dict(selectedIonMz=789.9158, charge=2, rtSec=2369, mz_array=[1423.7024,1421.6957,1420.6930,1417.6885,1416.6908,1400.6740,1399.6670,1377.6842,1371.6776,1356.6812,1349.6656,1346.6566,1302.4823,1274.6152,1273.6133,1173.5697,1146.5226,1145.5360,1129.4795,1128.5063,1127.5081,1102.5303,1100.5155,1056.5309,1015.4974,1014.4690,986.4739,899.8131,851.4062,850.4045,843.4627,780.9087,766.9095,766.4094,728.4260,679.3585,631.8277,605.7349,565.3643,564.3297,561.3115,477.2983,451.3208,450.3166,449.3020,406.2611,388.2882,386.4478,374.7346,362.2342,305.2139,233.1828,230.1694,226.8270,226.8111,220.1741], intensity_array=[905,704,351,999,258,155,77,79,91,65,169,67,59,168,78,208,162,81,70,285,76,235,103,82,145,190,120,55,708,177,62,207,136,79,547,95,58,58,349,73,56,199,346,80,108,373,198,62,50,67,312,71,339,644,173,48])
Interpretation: [+304.2071]-TASS[+27.9949]GDYNK[+304.2071]
Est. probability: 90%
Modifications: a TMTpro tag on the N-terminus, formylation on S4 and a TMTpro tag on K9 | Theoretical neutral mass: 1577.8182 Da | Precursor error: -0.8 ppm | Observed mass: 1577.817 Da | Residues whose order the peaks leave open: G5-D6
Interpreted peaks: cleaved tag at 305.2139; b1 at 406.2611; a2 at 449.3020; y1 at 451.3208; b2 at 477.2983; b3 at 564.3297; y2 at 565.3643; b4 at 679.3585; y3 at 728.4260; precursor-H2O(2+) at 780.9087; b6 at 851.4062; a7 at 986.4739; b7 at 1014.4690; y6 at 1015.4974; a8 at 1100.5155; y7 at 1102.5303; b8 at 1128.5063; y8 at 1173.5697

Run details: The sample was digested using trypsin. Instrument of acquisition: Orbitrap Fusion Lumos.